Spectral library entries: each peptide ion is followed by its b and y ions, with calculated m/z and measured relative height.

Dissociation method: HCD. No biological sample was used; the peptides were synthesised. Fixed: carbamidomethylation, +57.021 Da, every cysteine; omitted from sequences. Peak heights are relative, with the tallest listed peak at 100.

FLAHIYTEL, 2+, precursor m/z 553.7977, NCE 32
132.10:100 <y1> | 261.16:10 <b2> | 362.19:3 <y3> | 423.73:4 <b7++> | 469.26:76 <b4> | 582.34:72 <b5> |
745.40:37 <b6> | 846.45:33 <b7> | 975.49:20 <b8>

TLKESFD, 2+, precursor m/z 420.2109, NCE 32
134.04:77 <y1> | 215.14:20 <b2> | 280.16:3 <b5++> | 281.11:21 <y2> | 472.28:10 <b4> | 497.19:6 <y4> |
559.31:26 <b5> | 625.28:100 <y5> | 706.38:4 <b6> | 738.37:19 <y6>

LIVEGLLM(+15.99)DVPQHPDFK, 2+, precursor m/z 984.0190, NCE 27
147.11:4 <y1> | 227.18:24 <b2> | 294.18:27 <y2> | 326.24:7 <b3> | 409.21:2 <y3> | 455.29:5 <b4> |
506.26:59 <y4> | 512.31:17 <b5> | 625.39:22 <b6> | 643.32:16 <y5> | 671.83:2 <y11++> | 728.37:3 <y12++> |
738.48:10 <b7> | 756.88:11 <y13++> | 771.38:2 <y6> | 821.40:15 <y14++> | 868.43:100 <y7> | 870.93:31 <y15++> |
885.51:5 <b8> | 967.50:22 <y8> | 1000.54:16 <b9> | 1082.53:23 <y9> | 1099.61:22 <b10> | 1229.56:27 <y10> |
1342.65:25 <y11> | 1455.73:7 <y12> | 1461.78:17 <b13> | 1512.75:16 <y13> | 1641.79:8 <y14> | 1673.86:7 <b15> |
1740.86:5 <y15>

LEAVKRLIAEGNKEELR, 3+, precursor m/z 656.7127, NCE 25
175.12:12 <y1> | 243.13:40 <b2> | 288.20:53 <y2> | 314.17:16 <b3> | 337.70:5 <y5++> | 394.72:5 <y6++> |
405.76:5 <b7++> | 413.24:5 <b4> | 417.25:7 <y3> | 423.23:28 <y7++> | 462.31:14 <b8++> | 487.75:7 <y8++> |
497.82:5 <b9++> | 523.27:7 <y9++> | 546.29:16 <y4> | 562.35:12 <b10++> | 590.86:7 <b11++> | 636.35:2 <y11++> |
647.88:14 <b12++> | 674.38:7 <y5> | 711.92:21 <b13++> | 714.40:12 <y12++> | 776.45:9 <b14++> | 778.45:28 <y13++> |
788.43:5 <y6> | 810.52:5 <b7> | 827.98:21 <y14++> | 840.97:53 <b15++> | 845.45:16 <y7> | 863.50:100 <y15++> |
897.51:9 <b16++> | 923.60:5 <b8> | 928.02:21 <y16++> | 974.49:12 <y8> | 994.64:2 <b9> | 1045.53:14 <y9> |
1123.68:12 <b10>

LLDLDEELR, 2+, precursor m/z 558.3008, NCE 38
175.12:21 <y1> | 227.18:19 <b2> | 288.20:26 <y2> | 342.20:19 <b3> | 417.25:11 <y3> | 546.29:38 <y4> |
661.32:31 <y5> | 774.40:38 <y6> | 889.43:100 <y7> | 1002.51:20 <y8>

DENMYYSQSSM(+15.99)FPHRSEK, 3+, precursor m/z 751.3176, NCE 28
147.11:12 <y1> | 245.08:43 <b2> | 359.12:61 <b3> | 363.19:7 <y3> | 490.16:13 <b4> | 519.29:6 <y4> |
567.77:4 <y9++> | 611.29:8 <y10++> | 653.22:4 <b5> | 675.32:8 <y11++> | 718.83:61 <y12++> | 753.40:23 <y6> |
800.36:100 <y13++> | 881.90:99 <y14++> | 900.47:6 <y7> | 947.42:29 <y15++> | 1004.44:38 <y16++>

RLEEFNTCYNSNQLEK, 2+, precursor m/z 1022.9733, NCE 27
147.11:45 <y1> | 270.19:10 <b2> | 276.16:55 <y2> | 389.24:52 <y3> | 399.24:21 <b3> | 517.30:21 <y4> |
528.28:24 <b4> | 631.34:17 <y5> | 664.29:7 <b10++> | 675.35:24 <b5> | 707.81:17 <b11++> | 718.37:28 <y6> |
764.83:24 <b12++> | 789.39:34 <b6> | 828.86:100 <b13++> | 832.42:24 <y7> | 885.40:31 <b14++> | 890.44:34 <b7> |
949.92:14 <b15++> | 995.48:21 <y8> | 1050.47:38 <b8> | 1155.51:10 <y9> | 1213.53:48 <b9> | 1256.56:10 <y10> |
1327.57:48 <b10> | 1370.60:7 <y11> | 1414.61:24 <b11> | 1517.67:14 <y12> | 1528.65:34 <b12> | 1646.71:7 <y13> |
1656.71:31 <b13> | 1769.79:34 <b14> | 1888.84:3 <y15> | 1898.83:28 <b15>

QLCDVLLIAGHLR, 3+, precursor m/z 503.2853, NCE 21
175.12:2 <y1> | 213.13:2 <y3++> | 241.65:3 <y4++> | 242.15:11 <b2> | 277.16:15 <y5++> | 288.20:3 <y2> |
333.71:23 <y6++> | 390.25:23 <y7++> | 425.26:6 <y3> | 446.79:47 <y8++> | 482.28:38 <y4> | 496.32:23 <y9++> |
553.32:53 <y5> | 553.84:91 <y10++> | 616.28:6 <b5> | 633.85:100 <y11++> | 666.40:29 <y6> | 690.40:9 <y12++> |
729.36:14 <b6> | 779.49:13 <y7> | 842.44:15 <b7> | 892.57:3 <y8>